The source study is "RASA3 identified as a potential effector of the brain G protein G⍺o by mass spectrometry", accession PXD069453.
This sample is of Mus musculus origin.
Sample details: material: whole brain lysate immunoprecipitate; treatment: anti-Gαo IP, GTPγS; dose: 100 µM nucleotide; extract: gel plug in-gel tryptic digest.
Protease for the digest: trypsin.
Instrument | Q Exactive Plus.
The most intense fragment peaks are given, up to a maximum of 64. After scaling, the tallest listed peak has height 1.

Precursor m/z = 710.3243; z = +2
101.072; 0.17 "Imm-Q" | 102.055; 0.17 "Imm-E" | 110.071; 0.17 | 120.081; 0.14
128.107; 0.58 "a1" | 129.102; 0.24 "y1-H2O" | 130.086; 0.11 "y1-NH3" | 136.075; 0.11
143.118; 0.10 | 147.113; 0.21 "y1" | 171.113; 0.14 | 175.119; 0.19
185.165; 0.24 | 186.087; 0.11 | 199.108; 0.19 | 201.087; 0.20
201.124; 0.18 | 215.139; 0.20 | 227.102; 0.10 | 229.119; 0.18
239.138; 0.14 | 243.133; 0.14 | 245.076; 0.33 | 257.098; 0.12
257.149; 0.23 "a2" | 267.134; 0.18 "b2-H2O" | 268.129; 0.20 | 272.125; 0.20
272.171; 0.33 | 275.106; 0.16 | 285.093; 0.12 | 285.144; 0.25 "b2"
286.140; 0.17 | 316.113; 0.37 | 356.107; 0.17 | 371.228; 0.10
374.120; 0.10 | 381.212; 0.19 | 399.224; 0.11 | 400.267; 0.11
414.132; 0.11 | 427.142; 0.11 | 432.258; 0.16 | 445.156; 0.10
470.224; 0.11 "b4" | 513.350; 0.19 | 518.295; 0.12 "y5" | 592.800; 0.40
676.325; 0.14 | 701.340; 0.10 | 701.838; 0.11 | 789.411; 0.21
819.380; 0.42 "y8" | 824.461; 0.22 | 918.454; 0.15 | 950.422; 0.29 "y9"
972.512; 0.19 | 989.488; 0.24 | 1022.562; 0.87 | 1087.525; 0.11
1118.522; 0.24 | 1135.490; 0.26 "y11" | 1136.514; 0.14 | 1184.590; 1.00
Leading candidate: [Acetyl]-LEGQMGEDGNSIK
Certainty: 35%